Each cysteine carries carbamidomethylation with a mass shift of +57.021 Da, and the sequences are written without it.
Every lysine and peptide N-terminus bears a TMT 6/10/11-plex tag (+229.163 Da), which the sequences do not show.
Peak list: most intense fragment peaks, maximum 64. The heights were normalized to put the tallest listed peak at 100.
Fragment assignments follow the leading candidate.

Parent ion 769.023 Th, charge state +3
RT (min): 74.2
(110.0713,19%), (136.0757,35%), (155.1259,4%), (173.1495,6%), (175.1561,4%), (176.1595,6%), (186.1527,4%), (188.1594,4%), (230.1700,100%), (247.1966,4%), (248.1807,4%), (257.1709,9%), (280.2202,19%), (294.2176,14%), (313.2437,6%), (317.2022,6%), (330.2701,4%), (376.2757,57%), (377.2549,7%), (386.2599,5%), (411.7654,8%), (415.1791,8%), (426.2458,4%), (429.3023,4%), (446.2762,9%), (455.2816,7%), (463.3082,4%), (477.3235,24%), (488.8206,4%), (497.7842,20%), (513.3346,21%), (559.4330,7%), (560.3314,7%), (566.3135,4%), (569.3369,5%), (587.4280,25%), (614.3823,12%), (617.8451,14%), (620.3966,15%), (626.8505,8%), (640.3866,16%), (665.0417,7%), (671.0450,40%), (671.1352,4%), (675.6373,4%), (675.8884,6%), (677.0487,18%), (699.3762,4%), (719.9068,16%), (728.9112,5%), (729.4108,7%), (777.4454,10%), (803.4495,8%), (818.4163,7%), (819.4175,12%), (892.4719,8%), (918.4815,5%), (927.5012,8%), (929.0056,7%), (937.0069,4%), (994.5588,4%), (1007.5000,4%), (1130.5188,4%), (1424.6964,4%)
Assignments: 376.2757 [y1], 513.3346 [y2], 257.1709 [y2^2], 614.3823 [y3], 777.4454 [y4], 892.4719 [y5], 1007.5000 [y6], 587.4280 [b1], 294.2176 [b1^2], 426.2458 [b3^2], 377.2549 [b3-98^2], 559.4330 [a1], 110.0713 [imm(H)], 136.0757 [imm(Y)], 230.1700 [cleaved tag]
Potential peptides:
#1 KPS(ph)S(ph)S(ph)LDDYTHK (confidence 0.98)
Chemical formula: C83[13C]12H155N19[15N]3O37P3 | Cleavages seen: 8 of 11 | Protein: phosphatidate phosphatase (PF3D7_0303200, O77317) | Residues: 656-667 | Measured neutral mass: 2304.047 Da | Residues whose order the peaks leave open: P2-S3, S4-L6

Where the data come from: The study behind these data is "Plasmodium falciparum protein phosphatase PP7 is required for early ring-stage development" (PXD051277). Sample source (organism): Plasmodium falciparum 3D7. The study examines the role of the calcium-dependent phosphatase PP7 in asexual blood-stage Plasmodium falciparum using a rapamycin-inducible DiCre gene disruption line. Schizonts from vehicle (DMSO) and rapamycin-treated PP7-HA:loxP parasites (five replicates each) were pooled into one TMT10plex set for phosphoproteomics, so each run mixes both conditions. Sample details: strain: 3D7 DiCre PP7-HA:loxP; material: schizonts (saponin-lysed parasite pellet); medium: RPMI 1640 with Albumax II in human erythrocytes; extract: SMOAC phosphopeptide enrichment, basic reversed-phase fractionation; tmt channels: vehicle (DMSO) vs rapamycin-induced PP7 disruption, 5 each; fraction: fraction 4. Protease: trypsin. Precursors were fragmented using HCD; instrument: Orbitrap Eclipse.